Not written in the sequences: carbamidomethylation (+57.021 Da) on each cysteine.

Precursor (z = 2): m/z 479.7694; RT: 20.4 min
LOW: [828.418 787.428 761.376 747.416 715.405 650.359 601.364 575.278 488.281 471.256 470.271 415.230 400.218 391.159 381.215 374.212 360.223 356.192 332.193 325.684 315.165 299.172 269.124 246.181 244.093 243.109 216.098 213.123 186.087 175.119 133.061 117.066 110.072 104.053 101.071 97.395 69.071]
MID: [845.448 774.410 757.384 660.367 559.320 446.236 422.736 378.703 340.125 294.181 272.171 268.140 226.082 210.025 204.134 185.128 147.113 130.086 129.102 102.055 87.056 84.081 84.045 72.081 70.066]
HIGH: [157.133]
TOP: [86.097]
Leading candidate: IANTINQGK
ID confidence: 0.99
Calculated mass: 957.5243 Da
Matched intensity: 67%
Backbone bonds with an ion: 8 of 8
Neutral mass: 957.524 Da
Fragment assignments: 86.097 immonium L/I; 157.133 a2; 185.128 b2; 147.113 y1; 129.102 y1-H2O; 774.410 y7; 446.236 y4; 84.081 immonium K-NH3; 845.448 y8; 130.086 y1-NH3; 559.320 y5; 84.045 immonium Q-NH3; 87.056 immonium N; 660.367 y6; 378.703 y7-H2O++; 204.134 y2; 757.384 y7-NH3; 216.098 internal NT; 101.071 immonium Q; 332.193 y3; 828.418 y8-NH3; 299.172 b3; 315.165 y3-NH3; 471.256 p-NH3++; 356.192 internal INQ; 400.218 b4; 243.109 internal NQ; 186.087 internal AN
Probably co-isolated: ENNLQNVK (2+, m/z 479.75): 244.093 b2; 246.181 y2; 360.223 y3; 488.281 y4; 601.364 y5; 715.405 y6

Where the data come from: Source organism: Porites lobata. Coral host S9 fraction in 6 M urea, centrifuged to remove zooxanthellae; reduced, alkylated, trypsin-digested; nanoLC C18 (5-35% acetonitrile, 90 min) on Q Exactive, top-20 DDA, triplicate injections, QC every 5th injection. Enzyme used for proteolysis: trypsin. For these measurements the instrument was Q Exactive and fragmentation was done by HCD.